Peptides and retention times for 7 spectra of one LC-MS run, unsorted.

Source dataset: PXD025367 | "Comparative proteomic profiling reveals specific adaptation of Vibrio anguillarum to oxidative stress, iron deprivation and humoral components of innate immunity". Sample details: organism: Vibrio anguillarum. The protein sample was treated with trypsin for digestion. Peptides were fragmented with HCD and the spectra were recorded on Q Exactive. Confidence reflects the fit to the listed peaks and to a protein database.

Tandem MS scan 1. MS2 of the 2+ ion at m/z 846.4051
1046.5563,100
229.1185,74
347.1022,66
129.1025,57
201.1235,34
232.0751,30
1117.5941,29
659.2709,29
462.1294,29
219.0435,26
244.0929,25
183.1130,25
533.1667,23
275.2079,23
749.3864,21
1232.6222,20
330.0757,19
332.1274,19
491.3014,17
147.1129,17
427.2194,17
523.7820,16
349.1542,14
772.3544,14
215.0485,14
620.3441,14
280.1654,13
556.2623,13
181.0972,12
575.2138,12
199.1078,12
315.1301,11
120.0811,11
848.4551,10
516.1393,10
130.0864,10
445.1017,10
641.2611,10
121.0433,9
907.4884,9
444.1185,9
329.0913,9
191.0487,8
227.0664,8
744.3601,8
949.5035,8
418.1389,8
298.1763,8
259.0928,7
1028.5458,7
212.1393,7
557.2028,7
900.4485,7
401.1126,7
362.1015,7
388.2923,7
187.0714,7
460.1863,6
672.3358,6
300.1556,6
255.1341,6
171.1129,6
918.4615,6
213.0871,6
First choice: IDCQDAPTVEECIKK
Confidence: 99%
Interpreted peaks: y1-H2O at 129.1025; y1-NH3 at 130.0864; y1 at 147.1129; int. PT-CO at 171.1129; int. PT-H2O at 181.0972; int. DA at 187.0714; int. DC-CO at 191.0487; int. PT at 199.1078; a2 at 201.1235; int. DC at 219.0435; b2 at 229.1185; int. CQ at 232.0751; int. QD at 244.0929; int. EE at 259.0928; y2 at 275.2079; int. PTV-H2O at 280.1654; int. PTV at 298.1763; int. QDA at 315.1301; b3 at 332.1274; int. DCQ at 347.1022; int. EEC at 362.1015; y3 at 388.2923; int. CQDA at 418.1389; int. PTVE at 427.2194; b4 at 460.1863; int. DCQD at 462.1294; y4 at 491.3014; y9²⁺ at 523.7820; int. PTVEE at 556.2623; b5-H2O at 557.2028; b5 at 575.2138; y5 at 620.3441; int. PTVEEC at 659.2709; y12-NH3²⁺ at 672.3358; y6 at 749.3864; y7 at 848.4551; y8 at 949.5035; y9-H2O at 1028.5458; y9 at 1046.5563; y10 at 1117.5941; y11 at 1232.6222
Eluted at 19.7 min

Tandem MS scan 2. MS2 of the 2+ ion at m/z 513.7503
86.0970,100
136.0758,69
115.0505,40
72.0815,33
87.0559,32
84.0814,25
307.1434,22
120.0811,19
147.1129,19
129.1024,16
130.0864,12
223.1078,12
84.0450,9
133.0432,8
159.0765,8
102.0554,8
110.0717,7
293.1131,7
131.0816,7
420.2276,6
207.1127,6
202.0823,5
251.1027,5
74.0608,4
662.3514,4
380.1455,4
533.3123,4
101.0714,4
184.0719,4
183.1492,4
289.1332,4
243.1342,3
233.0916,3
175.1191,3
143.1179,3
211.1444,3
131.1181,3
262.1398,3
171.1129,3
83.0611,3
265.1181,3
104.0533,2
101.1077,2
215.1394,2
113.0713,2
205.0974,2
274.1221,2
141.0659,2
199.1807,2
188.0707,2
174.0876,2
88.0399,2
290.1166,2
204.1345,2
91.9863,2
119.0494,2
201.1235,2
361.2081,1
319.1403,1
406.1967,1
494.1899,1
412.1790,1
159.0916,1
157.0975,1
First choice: [+43.0058]-ASYELLC[+57.0215]K
Confidence: 85%
Interpreted peaks: E-H2O immonium at 84.0450; K-NH3 immonium at 84.0814; L/I immonium at 86.0970; a1 at 87.0559; K immonium at 101.1077; E immonium at 102.0554; b1 at 115.0505; y1-H2O at 129.1024; y1-NH3 at 130.0864; C(cam) immonium at 133.0432; Y immonium at 136.0758; y1 at 147.1129; a2 at 174.0876; b2-H2O at 184.0719; b2 at 202.0823; int. EL-CO at 215.1394; int. SY-CO at 223.1078; int. SY-H2O at 233.0916; int. EL at 243.1342; int. SY at 251.1027; int. YE-CO at 265.1181; int. LC[+57.0215] at 274.1221; y2-H2O at 289.1332; y2-NH3 at 290.1166; int. YE at 293.1131; y2 at 307.1434; int. SYE at 380.1455; int. YEL at 406.1967; y3 at 420.2276; b4 at 494.1899; y4 at 533.3123; y5 at 662.3514
Eluted at 29.8 min

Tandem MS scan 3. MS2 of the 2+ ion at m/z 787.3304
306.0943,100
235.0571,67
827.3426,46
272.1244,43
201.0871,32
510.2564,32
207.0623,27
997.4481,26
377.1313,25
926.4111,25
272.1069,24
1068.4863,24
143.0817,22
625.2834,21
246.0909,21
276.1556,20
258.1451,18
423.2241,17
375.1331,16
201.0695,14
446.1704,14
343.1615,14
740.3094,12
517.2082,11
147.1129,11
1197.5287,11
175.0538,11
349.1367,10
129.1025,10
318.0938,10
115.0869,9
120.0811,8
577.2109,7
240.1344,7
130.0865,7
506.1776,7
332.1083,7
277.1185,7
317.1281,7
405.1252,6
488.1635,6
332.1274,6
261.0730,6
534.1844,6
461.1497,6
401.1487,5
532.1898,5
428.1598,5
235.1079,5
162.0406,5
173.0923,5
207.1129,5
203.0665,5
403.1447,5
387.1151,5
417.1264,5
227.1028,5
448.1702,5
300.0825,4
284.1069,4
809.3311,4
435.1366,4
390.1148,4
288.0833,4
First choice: MCAAEAAVSDDSFEK
Confidence: 99%
Interpreted peaks: int. AA-CO at 115.0869; F immonium at 120.0811; y1-H2O at 129.1025; y1-NH3 at 130.0865; int. AA at 143.0817; y1 at 147.1129; int. AE-CO at 173.0923; int. CA at 175.0538; int. AE at 201.0871; int. SD at 203.0665; a2 at 207.0623; int. SF-CO at 207.1129; b2 at 235.0571; int. SF at 235.1079; int. CAA at 246.0909; y2-H2O at 258.1451; int. AAE at 272.1244; y2 at 276.1556; int. FE at 277.1185; b3-H2O at 288.0833; int. SDD-H2O at 300.0825; b3 at 306.0943; int. SDD at 318.0938; int. AAEA at 343.1615; a4 at 349.1367; int. CAAE at 375.1331; b4 at 377.1313; int. SDDS at 405.1252; y3 at 423.2241; b5-H2O at 488.1635; b5 at 506.1776; y4 at 510.2564; b6 at 577.2109; y5 at 625.2834; y6 at 740.3094; y7-H2O at 809.3311; y7 at 827.3426; y8 at 926.4111; y9 at 997.4481; y10 at 1068.4863; y11 at 1197.5287
Eluted at 20.9 min

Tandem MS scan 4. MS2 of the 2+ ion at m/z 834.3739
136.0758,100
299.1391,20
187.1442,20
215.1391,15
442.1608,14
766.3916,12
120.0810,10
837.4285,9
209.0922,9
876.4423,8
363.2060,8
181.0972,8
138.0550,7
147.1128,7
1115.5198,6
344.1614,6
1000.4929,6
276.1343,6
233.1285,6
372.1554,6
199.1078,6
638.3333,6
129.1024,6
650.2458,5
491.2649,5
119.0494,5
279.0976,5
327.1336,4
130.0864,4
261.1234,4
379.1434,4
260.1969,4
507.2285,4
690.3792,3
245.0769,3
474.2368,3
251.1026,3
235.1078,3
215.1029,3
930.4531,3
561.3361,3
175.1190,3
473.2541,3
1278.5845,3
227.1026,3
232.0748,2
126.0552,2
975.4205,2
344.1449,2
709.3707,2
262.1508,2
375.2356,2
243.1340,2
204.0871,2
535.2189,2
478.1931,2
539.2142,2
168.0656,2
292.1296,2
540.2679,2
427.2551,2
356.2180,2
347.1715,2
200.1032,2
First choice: EPYYDYAGAFQCLK
Confidence: 99%
Interpreted peaks: F immonium at 120.0810; y1-H2O at 129.1024; y1-NH3 at 130.0864; Y immonium at 136.0758; y1 at 147.1128; a2 at 199.1078; int. AGA at 200.1032; b2-H2O at 209.0922; b2 at 227.1026; int. QC at 232.0748; int. PY-CO at 233.1285; int. YA at 235.1078; int. YD-CO at 251.1026; y2 at 260.1969; int. PY at 261.1234; int. FQ at 276.1343; int. YD at 279.0976; int. YAG at 292.1296; int. YY-CO at 299.1391; int. YY at 327.1336; int. AFQ at 347.1715; y3 at 363.2060; b3-H2O at 372.1554; int. FQC at 379.1434; int. YYD at 442.1608; y4-H2O at 473.2541; y4-NH3 at 474.2368; y4 at 491.2649; b4-H2O at 535.2189; int. PYYD at 539.2142; y5 at 638.3333; b5-H2O at 650.2458; y6 at 709.3707; y7 at 766.3916; y8 at 837.4285; y9 at 1000.4929; y10 at 1115.5198; y11 at 1278.5845
Eluted at 39.5 min

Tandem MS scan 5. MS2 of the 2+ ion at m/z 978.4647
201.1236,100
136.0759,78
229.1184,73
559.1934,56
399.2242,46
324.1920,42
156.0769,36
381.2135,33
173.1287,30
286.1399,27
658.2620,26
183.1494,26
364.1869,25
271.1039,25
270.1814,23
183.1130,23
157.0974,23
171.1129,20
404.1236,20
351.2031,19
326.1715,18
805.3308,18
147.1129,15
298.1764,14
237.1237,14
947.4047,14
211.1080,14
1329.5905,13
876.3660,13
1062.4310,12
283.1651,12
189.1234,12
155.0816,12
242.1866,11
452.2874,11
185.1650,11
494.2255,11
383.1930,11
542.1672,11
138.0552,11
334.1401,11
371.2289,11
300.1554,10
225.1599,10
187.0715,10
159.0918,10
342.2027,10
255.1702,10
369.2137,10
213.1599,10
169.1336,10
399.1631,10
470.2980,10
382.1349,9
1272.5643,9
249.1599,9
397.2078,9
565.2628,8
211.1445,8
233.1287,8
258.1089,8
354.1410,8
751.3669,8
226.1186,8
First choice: EVLGVEGPIDAAFVC[+57.0215]QDH
Confidence: 99%
Interpreted peaks: int. GP at 155.0816; y1 at 156.0769; int. GV at 157.0974; int. LG at 171.1129; int. PI-CO at 183.1494; int. VL-CO at 185.1650; int. EG at 187.0715; a2 at 201.1236; b2-H2O at 211.1080; int. PI at 211.1445; int. VL at 213.1599; b2 at 229.1184; int. DAA at 258.1089; int. VLG at 270.1814; y2 at 271.1039; int. GVE at 286.1399; int. IDA at 300.1554; b3-H2O at 324.1920; int. PID at 326.1715; b3 at 342.2027; a4 at 371.2289; b4-H2O at 381.2135; y3-NH3 at 382.1349; int. VEGP at 383.1930; int. EGPI at 397.2078; y3 at 399.1631; b4 at 399.2242; int. C[+57.0215]QD at 404.1236; y4-NH3 at 542.1672; y4 at 559.1934; y5 at 658.2620; y6 at 805.3308; y7 at 876.3660; y8 at 947.4047; y9 at 1062.4310; y11 at 1272.5643; y12 at 1329.5905
Eluted at 45.6 min

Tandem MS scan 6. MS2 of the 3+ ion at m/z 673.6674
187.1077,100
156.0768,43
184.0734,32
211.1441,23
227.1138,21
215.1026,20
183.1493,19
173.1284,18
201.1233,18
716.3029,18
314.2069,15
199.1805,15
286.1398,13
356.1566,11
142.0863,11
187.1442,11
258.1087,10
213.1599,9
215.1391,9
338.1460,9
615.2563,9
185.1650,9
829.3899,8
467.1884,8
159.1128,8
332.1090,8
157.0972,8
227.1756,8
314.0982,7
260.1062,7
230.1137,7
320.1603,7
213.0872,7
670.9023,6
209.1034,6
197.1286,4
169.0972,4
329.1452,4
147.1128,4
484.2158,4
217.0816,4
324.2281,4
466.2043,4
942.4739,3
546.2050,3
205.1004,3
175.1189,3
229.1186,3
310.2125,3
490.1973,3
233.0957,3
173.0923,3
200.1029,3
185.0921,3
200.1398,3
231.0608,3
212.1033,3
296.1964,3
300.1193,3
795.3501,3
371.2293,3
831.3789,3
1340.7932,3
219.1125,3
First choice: DVDDTLTAFVLITMQEAH
Confidence: 99%
Interpreted peaks: y1 at 156.0768; int. TA at 173.0923; int. VL-CO at 185.1650; a2 at 187.1077; int. TL-CO at 187.1442; int. TL-H2O at 197.1286; int. LI-CO at 199.1805; int. TM-CO at 205.1004; y2-H2O at 209.1034; int. VL at 213.1599; b2 at 215.1026; int. TL at 215.1391; int. DT at 217.0816; int. AF at 219.1125; y2 at 227.1138; int. LI at 227.1756; int. QE-CO at 230.1137; int. DD at 231.0608; int. TM at 233.0957; int. QE at 258.1087; int. MQ at 260.1062; int. DDT-H2O at 314.0982; int. TAF at 320.1603; int. QEA at 329.1452; int. DDT at 332.1090; y3-H2O at 338.1460; y3 at 356.1566; y4-H2O at 466.2043; y4-NH3 at 467.1884; y4 at 484.2158; int. TMQE at 490.1973; b5 at 546.2050; y5 at 615.2563; y6 at 716.3029; y7 at 829.3899; b8 at 831.3789; y8 at 942.4739
Eluted at 81.3 min

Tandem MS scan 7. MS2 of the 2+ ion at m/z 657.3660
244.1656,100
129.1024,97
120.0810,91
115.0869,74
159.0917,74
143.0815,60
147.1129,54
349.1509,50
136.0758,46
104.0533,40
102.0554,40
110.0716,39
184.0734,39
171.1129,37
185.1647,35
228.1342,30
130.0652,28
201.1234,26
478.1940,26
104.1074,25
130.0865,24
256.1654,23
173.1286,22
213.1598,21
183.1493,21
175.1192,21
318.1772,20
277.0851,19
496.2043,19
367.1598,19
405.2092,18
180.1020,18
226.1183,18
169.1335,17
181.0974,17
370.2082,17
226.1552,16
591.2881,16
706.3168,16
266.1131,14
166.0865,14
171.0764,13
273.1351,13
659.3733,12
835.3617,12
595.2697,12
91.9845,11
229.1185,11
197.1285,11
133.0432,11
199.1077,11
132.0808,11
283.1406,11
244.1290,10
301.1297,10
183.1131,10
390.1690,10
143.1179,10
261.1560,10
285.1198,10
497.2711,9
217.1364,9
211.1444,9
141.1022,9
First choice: [+43.0058]-VLNWVSNTIPK
Confidence: 90%
Interpreted peaks: a1 at 115.0869; y1-H2O at 129.1024; y1-NH3 at 130.0865; b1 at 143.0815; y1 at 147.1129; W immonium at 159.0917; y2-H2O at 226.1552; y2 at 244.1656; b2 at 256.1654; b3 at 370.2082; y6 at 659.3733
Eluted at 63.9 min